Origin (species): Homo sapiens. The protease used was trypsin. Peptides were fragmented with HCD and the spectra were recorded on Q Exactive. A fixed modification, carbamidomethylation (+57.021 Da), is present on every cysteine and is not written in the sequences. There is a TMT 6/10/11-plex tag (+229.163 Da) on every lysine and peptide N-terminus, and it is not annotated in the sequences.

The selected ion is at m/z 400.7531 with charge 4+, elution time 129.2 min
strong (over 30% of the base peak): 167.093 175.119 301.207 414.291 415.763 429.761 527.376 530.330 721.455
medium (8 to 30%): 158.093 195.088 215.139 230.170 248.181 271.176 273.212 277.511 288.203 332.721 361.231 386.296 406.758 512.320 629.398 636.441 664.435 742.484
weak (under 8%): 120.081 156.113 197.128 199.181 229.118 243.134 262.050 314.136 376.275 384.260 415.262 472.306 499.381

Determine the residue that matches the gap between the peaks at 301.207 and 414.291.
Peak-to-peak difference 113.084; matches leucine or isoleucine (L/I), residue mass 113.084.

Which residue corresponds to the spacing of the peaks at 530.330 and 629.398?
Gap 99.068: valine (V), residue mass 99.068.

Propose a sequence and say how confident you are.
ALLHGHIVELLR
Confidence: very strong
Next best: nothing close

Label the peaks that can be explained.
y_1-NH3 = 158.093, internal HG-CO = 167.093, y_1 = 175.119, internal HG = 195.088, internal EL-CO = 215.139, internal VE = 229.118, intact tag = 230.170, internal EL = 243.134, y_2-NH3 = 271.176, a_1 = 273.212, y_2 = 288.203, b_1 = 301.207, b_4++ = 332.721, b_5++ = 361.231, y_3-NH3 = 384.260, a_2 = 386.296, b_2 = 414.291, b_6++ = 429.761, a_3 = 499.381, y_4-H2O = 512.320, b_3 = 527.376, y_4 = 530.330, y_5 = 629.398, a_4 = 636.441, b_4 = 664.435, b_5 = 721.455, y_6 = 742.484

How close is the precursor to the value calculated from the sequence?
m/z (calc) = 400.7529; error = +0.6 ppm.

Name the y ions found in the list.
y1, y2, y4, y5 and y6.